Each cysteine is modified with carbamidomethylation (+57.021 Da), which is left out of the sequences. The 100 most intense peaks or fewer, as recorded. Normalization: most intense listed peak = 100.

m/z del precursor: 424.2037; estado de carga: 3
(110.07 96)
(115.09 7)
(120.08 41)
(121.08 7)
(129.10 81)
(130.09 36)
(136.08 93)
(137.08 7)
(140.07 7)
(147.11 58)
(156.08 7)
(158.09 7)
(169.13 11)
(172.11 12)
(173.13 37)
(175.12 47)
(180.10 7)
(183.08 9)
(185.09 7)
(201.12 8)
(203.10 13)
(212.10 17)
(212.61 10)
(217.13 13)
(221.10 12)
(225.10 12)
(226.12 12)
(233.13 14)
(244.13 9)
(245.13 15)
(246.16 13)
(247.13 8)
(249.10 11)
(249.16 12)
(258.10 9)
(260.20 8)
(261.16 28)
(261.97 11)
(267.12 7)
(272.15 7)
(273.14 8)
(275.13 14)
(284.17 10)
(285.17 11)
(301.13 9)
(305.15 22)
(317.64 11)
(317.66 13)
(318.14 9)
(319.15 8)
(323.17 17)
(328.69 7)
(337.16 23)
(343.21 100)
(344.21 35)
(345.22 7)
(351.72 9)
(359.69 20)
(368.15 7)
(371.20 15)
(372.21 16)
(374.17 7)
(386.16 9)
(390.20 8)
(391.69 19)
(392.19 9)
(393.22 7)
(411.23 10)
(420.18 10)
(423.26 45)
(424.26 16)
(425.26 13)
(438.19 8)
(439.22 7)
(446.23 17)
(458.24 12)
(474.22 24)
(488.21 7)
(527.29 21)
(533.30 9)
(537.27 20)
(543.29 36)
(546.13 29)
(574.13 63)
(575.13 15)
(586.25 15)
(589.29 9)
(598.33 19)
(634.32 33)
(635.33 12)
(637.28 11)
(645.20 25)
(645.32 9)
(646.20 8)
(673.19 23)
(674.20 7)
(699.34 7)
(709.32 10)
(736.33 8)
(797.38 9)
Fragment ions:
* 110.07 = immonium H
* 120.08 = immonium F
* 121.08 = immonium F isotope
* 129.10 = y1-H2O
* 130.09 = y1-NH3
* 136.08 = immonium Y
* 137.08 = immonium Y isotope
* 147.11 = y1
* 172.11 = a2
* 183.08 = b2-NH3
* 244.13 = y2-NH3
* 261.16 = y2
* 317.66 = y5++
* 319.15 = b5++
* 337.16 = b3
* 374.17 = int. PFE
* 390.20 = y3
* 438.19 = int. HHY
* 446.23 = a4
* 474.22 = b4
* 488.21 = int. PFEN
* 537.27 = y4
* 634.32 = y5
* 635.33 = y5 isotope
* 637.28 = b5
* 797.38 = y6
Likeliest peptide: AQHHYPFENK
Reliability: confident
Mods: none
Chemical formula: C58H79N17O16
Monoisotopic mass: 1269.5891 Da
Explained intensity: 37%
Bond coverage: 7 of 9
Protein: Isoleucine--tRNA ligase (ileS, A0A857DG91)
Location: 525-534
Protein's organism: Dehalobacter restrictus
Neutral mass: 1269.589 Da
Order not fixed by the main ion series: A1-H3

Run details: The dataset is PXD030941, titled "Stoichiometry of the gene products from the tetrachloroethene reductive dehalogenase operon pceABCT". The sample comes from Dehalobacter restrictus. The sample was digested using trypsin. The fragmentation method was HCD, and the measurements were made on Orbitrap Exploris 480.